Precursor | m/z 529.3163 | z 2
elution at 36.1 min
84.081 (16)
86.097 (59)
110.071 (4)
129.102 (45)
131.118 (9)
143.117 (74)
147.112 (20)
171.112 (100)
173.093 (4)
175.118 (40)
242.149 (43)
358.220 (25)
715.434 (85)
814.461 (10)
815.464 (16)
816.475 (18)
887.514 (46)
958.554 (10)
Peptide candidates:
* VAATPETIKK (0.99)
Modifications: none
Molecular formula: C47H84N12O15
Theoretical neutral mass: 1056.6179 Da
Protein match: NAD(P) transhydrogenase subunit alpha part 1 (pntAA, A0A140FVX4)
Location: 16-25
Organism: Pseudomonas putida
Precursor neutral mass: 1056.618 Da
Residues whose order the peaks leave open: P5-K9
Interpreted peaks:
147.112	y1 +K
715.434	y6
358.220	y6++
816.475	y7 +T
887.514	y8 +A
958.554	y9 +A
171.112	b2 +VA
242.149	b3 +A
129.102	y1-H2O
143.117	a2
173.093	internal-AT
84.081	immonium K-NH3
86.097	immonium L/I

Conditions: The sample was taken from Pseudomonas putida KT2440. Sample conditions: strain: PaW85 (KT2440 isogenic); material: whole cells; genotype: truA deletion; medium: M9 glucose + casamino acids; time: mid-log phase. Digestion was done with trypsin. Tandem mass spectra were obtained on LTQ Orbitrap XL.